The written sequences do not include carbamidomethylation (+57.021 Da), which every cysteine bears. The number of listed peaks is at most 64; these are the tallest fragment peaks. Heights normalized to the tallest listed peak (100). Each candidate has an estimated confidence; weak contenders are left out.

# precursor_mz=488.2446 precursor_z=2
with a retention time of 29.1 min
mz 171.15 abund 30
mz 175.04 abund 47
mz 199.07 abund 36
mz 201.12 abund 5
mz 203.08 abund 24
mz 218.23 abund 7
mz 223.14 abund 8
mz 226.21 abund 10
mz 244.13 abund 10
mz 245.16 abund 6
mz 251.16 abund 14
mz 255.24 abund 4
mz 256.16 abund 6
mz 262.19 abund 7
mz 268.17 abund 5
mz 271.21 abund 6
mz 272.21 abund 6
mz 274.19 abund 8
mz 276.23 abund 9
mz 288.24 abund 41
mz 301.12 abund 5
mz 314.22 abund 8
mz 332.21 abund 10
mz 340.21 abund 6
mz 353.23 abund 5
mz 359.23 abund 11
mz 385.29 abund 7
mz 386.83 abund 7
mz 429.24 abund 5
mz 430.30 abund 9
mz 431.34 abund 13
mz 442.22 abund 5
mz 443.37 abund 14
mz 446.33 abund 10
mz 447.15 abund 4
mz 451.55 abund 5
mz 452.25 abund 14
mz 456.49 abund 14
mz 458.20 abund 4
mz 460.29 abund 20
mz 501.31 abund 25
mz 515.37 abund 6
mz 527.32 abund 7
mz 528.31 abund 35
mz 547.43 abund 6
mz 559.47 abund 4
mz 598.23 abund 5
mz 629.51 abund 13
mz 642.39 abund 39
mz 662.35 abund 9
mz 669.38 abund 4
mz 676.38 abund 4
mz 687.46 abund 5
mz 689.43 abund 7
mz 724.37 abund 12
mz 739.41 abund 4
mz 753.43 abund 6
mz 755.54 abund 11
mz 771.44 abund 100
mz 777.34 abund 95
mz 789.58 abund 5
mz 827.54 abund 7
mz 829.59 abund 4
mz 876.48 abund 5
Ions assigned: 175.04 (y1), 276.23 (y2), 662.35 (y6), 777.34 (y7), 876.48 (y8), 199.07 (b2), 314.22 (b3), 429.24 (b4), 171.15 (a2)
Ranking:
* VVDDDGVTR [secure]
Modified residues: none | Formula: C39H66N12O17 | Calculated monoisotopic mass: 974.4669 Da | Share of listed intensity explained: 28% | Observed mass: 974.475 Da

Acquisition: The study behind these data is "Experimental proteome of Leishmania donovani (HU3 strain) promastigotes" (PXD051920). Taxon: Leishmania donovani. Experimental condition: strain: HU3; material: promastigote cells; time: mid-logarithmic growth phase; medium: RPMI with 10% fetal bovine serum and hemin. The protein sample was treated with trypsin for digestion. Measured on LTQ Orbitrap Velos. The fragment scans are low resolution (about ±0.5 m/z).